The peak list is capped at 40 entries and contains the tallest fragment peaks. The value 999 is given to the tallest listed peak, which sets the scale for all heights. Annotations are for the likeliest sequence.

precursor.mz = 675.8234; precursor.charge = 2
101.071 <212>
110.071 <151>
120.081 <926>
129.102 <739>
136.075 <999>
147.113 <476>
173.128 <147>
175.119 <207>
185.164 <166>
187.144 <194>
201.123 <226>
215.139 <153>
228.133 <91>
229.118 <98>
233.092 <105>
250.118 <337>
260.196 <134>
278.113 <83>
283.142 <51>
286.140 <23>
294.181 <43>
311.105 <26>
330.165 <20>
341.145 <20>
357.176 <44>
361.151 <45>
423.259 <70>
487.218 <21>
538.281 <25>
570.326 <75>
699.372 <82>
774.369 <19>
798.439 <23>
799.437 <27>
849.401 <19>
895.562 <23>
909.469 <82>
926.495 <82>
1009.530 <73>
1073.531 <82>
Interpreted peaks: 147.11: y1, 260.20: y2, 423.26: y3, 570.33: y4, 699.37: y5, 798.44: y6, 926.50: y7, 1073.53: y8, 278.11: b2, 129.10: y1-H2O, 909.47: y7-NH3, 1009.53: y8-CH4SO, 361.15: b3-CH4SO, 250.12: a2, 201.12: int VE-CO, 228.13: int QV, 229.12: int VE, 311.11: int YM[+15.9949], 357.18: int QVE, 101.07: Imm-Q, 120.08: Imm-F, 136.08: Imm-Y
Sequence: NYM[+15.9949]QVEFYLK - 0.99
Elemental formula: C63H91N13O18S; Theoretical neutral mass: 1349.6326 Da; Matched intensity: 78%; Bonds covered: 8 of 9; Neutral mass: 1349.632 Da

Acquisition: Protein digestion was performed with trypsin. The experiment used Q Exactive HF as its mass spectrometer.